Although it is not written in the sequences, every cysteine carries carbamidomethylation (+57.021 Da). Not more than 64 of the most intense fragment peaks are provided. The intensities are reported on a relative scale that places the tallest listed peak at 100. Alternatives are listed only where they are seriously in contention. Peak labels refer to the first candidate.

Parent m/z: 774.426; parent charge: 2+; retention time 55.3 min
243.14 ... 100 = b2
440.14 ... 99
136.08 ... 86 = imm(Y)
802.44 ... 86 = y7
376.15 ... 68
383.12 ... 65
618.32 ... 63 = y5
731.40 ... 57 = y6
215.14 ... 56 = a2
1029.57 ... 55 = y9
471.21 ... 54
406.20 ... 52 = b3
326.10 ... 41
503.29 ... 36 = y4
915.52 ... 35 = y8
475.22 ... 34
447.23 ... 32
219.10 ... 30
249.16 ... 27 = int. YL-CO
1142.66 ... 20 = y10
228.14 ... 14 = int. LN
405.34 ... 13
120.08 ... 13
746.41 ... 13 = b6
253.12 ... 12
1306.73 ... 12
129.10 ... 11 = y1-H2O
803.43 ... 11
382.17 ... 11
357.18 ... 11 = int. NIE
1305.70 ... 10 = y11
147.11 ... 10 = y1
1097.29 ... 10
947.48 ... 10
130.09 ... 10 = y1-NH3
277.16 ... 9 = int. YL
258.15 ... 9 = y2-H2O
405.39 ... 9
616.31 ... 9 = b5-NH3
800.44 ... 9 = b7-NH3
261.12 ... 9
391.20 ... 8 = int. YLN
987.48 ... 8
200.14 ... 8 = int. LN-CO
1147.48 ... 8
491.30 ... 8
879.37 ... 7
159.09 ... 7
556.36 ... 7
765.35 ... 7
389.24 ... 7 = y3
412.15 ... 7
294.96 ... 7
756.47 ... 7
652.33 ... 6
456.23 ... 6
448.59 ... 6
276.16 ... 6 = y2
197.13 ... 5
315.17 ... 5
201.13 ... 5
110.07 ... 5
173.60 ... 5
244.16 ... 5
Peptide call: LEYLNLALN[Deamidated]NIEK
Match confidence: fairly high
PTMs: deamidation on N9; Chemical formula: C70H114N16O23; Calculated mass: 1546.8243 Da; Bonds covered: 11 of 12; Observed mass: 1546.837 Da; Residues whose order the peaks leave open: L1-E2

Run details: The sample was obtained from Homo sapiens. Proteins were subjected to digestion with trypsin. The spectra were recorded with HCD fragmentation.